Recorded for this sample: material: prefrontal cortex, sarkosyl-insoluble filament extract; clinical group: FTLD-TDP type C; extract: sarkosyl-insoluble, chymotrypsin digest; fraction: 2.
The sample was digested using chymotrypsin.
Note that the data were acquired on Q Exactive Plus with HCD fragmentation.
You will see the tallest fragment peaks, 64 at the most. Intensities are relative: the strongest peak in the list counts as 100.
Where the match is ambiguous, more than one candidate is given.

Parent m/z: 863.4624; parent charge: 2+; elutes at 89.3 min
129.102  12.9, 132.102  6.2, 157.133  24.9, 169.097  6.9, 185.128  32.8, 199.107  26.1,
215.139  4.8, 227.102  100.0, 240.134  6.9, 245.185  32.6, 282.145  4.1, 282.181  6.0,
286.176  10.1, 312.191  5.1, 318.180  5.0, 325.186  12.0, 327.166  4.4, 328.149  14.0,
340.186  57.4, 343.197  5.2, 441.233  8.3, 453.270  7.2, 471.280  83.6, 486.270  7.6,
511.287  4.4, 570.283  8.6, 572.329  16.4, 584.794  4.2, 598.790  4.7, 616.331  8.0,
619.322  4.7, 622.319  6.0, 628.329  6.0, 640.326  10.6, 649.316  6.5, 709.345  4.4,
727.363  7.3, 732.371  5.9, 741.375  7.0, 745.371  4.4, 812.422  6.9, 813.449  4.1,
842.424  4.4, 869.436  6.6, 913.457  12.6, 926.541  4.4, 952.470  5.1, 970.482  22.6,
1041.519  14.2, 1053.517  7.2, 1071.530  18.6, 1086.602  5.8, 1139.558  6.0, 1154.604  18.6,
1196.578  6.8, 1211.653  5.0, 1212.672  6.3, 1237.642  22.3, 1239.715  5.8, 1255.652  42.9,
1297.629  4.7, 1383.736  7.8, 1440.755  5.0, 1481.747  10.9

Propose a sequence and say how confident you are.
{"ALTGPAESKGEITPELL": "99%"}

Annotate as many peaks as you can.
y1 132.102, y2 245.185, y4 471.280, y5 572.329, y10 1086.602, y13 1383.736, y14 1440.755, b2 185.128, b3 286.176, b4 343.197, b6 511.287, b7 640.326, b8 727.363, b11 1041.519, b12 1154.604, b13 1255.652, b13(2+) 628.329, b15 1481.747, b15(2+) 741.375, y4-18 453.270, b4-18 325.186, b7-18 622.319, b8-18 709.345, b13-18 1237.642, b13-18(2+) 619.322, b15-18(2+) 732.371, a2 157.133, int PA 169.097, int TP 199.107, int LT 215.139, int PE 227.102, int ITP 312.191, int TGPA 327.166, int TPE 328.149, int PEL 340.186, int EITP 441.233

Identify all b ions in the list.
b2, b3, b4, b6, b7, b8, b11, b12, b13 and b15.

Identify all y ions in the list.
y1, y2, y4, y5, y10, y13 and y14.